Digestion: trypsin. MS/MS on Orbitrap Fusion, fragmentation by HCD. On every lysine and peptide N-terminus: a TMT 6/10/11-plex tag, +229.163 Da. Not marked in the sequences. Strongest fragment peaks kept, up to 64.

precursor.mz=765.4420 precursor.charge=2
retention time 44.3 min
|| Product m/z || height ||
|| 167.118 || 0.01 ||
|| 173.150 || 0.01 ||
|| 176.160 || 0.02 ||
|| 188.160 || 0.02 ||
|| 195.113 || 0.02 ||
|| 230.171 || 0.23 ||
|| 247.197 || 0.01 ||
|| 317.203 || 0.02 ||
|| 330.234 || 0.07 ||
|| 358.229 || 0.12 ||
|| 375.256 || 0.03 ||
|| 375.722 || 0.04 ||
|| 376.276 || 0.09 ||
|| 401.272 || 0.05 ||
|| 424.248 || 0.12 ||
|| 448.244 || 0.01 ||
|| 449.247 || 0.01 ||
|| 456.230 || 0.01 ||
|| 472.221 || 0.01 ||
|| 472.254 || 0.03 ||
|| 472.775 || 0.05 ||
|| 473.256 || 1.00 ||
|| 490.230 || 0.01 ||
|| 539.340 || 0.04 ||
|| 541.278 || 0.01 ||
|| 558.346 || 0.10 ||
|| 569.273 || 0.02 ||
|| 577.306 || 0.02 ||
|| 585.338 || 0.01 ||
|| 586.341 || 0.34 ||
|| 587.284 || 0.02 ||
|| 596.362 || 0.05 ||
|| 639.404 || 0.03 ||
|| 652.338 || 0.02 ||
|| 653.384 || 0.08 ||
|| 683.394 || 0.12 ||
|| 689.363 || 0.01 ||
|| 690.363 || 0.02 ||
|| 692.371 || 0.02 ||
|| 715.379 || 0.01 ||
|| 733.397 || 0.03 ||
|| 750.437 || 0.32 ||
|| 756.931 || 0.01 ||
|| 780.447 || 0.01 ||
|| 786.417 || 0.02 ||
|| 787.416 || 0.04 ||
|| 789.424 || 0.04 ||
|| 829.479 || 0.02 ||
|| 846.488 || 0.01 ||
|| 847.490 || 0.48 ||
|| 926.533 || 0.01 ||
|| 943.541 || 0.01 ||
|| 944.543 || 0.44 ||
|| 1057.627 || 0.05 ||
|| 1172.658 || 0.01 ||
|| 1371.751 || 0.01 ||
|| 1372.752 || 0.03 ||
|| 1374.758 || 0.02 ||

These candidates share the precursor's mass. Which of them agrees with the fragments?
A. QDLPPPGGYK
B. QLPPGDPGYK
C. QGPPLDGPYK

Answer: A (QDLPPPGGYK). Per candidate, the matched b and y ions number 17 for A, 5 for B and 4 for C.

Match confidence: secure, 99%
Explained peaks:
376.276	y_1
539.340	y_2
596.362	y_3
653.384	y_4
750.437	y_5
375.722	y_5^2+
847.490	y_6
424.248	y_6^2+
944.543	y_7
472.775	y_7^2+
1057.627	y_8
1172.658	y_9
358.229	b_1
473.256	b_2
586.341	b_3
683.394	b_4
780.447	b_5
456.230	b_2-NH3
330.234	a_1
558.346	a_3
756.931	precursor-NH3^2+
167.118	internal PP-CO
195.113	internal PP
472.221	internal PPGGY
569.273	internal PPPGGY
230.171	whole tag